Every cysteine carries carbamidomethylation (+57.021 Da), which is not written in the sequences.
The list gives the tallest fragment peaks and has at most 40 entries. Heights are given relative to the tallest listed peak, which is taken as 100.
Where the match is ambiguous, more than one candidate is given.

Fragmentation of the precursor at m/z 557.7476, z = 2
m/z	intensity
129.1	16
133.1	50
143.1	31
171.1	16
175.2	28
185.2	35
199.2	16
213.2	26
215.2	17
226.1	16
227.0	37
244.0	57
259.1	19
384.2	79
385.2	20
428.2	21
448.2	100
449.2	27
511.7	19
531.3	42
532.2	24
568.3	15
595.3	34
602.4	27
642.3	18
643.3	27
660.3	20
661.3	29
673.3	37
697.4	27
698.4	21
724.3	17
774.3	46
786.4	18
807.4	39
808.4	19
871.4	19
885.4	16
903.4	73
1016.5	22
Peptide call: DQFEFPGM[+15.9949]K
Confidence in the match: 0.99
Elemental formula: C50H71N11O16S
Precursor error: +0.5 ppm
Bonds covered: 4 of 8
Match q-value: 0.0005
Measured neutral mass: 1113.481 Da
Residues whose order the peaks leave open: D1-Q2, P6-K9
Peak annotations: 129.1 is y1-H2O, 226.1 is b2-H2O, 227.0 is b2-NH3, 244.0 is b2, 448.2 is y4, 449.2 is y4+i, 595.3 is y5, 724.3 is y6, 871.4 is y7

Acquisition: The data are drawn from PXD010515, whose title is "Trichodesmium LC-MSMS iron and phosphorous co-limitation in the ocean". The sample was obtained from Trichodesmium erythraeum IMS101. Conditions of this sample: strain: IMS101. The protein sample was treated with trypsin for digestion. Instrument: Orbitrap Fusion. Fragment tolerance: 0.5 m/z.